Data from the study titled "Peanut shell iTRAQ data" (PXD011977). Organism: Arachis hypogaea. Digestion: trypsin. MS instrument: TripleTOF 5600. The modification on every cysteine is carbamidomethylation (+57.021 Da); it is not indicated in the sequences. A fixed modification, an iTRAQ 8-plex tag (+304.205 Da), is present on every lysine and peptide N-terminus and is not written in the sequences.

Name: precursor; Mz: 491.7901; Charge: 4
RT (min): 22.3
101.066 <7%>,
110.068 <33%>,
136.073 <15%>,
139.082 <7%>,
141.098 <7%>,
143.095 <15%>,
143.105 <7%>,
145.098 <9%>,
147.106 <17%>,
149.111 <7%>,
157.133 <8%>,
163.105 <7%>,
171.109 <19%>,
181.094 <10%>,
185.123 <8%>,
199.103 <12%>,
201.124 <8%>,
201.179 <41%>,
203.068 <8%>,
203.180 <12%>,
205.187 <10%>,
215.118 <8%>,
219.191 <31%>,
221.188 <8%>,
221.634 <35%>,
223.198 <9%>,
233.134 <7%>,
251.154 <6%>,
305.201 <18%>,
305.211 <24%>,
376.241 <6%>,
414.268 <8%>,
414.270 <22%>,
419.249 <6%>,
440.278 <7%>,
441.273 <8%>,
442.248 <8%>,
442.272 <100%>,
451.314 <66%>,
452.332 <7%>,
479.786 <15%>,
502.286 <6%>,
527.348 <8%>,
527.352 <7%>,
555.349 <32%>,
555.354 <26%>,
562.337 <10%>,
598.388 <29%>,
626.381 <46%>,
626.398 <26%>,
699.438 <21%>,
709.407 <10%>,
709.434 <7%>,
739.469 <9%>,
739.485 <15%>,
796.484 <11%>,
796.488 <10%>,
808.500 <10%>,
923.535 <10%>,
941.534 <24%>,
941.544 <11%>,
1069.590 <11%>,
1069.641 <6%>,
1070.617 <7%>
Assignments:
y1	451.314
y2	598.388
y3	699.438
y4	796.488
b1	442.272
b2	555.354
b3	626.398
b4	739.485
b6	941.534
b7	1069.590
b5-H2O	808.500
b6-H2O	923.535
a1	414.270
a2	527.352
cleaved tag	305.211
Likeliest peptide: HLALSDQVPTFK (0.99)
Elemental formula: C76[13C]14H146N22[15N]2O24; Mass error: -2.0 ppm; Bonds covered: 10 of 11; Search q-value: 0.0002; Observed mass: 1963.131 Da